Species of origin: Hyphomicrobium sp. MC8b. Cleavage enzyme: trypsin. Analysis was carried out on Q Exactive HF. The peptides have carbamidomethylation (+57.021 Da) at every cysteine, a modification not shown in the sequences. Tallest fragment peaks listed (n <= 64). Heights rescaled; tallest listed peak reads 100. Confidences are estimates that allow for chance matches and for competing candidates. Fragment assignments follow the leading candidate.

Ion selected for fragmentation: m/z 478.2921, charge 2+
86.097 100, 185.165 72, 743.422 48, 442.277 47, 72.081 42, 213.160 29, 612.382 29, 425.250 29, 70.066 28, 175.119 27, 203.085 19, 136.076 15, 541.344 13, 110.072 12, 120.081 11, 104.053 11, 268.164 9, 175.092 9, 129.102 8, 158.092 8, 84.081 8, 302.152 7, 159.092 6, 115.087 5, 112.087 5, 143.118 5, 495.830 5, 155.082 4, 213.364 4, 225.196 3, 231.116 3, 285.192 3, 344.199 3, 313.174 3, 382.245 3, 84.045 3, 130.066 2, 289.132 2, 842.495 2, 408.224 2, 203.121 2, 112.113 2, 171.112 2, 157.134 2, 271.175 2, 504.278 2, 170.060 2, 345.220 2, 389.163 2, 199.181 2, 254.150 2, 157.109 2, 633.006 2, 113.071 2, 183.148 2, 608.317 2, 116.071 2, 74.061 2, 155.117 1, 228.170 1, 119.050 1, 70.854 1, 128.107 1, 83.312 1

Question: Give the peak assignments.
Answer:
y1: 175.119
y3: 345.220
y4: 442.277
y5: 541.344
y5²⁺: 271.175
y6: 612.382
y7: 743.422
y8: 842.495
b2: 213.160
b3: 344.199
y1-H2O: 157.109
y1-NH3: 158.092
y4-NH3: 425.250
a2: 185.165
int. AV-CO: 143.118
int. PG: 155.082
int. AV: 171.112
int. MA-CO: 175.092
int. MA: 203.085
int. VM-CO: 203.121
int. VM: 231.116
int. VPG: 254.150
int. AVP: 268.164
int. VMA: 302.152
P immonium: 70.066
V immonium: 72.081
L/I immonium: 86.097
M immonium: 104.053
R-NH3 immonium: 112.087

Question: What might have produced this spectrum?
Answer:
* LVMAVPGLR - near certain

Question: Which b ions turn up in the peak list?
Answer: b2 and b3.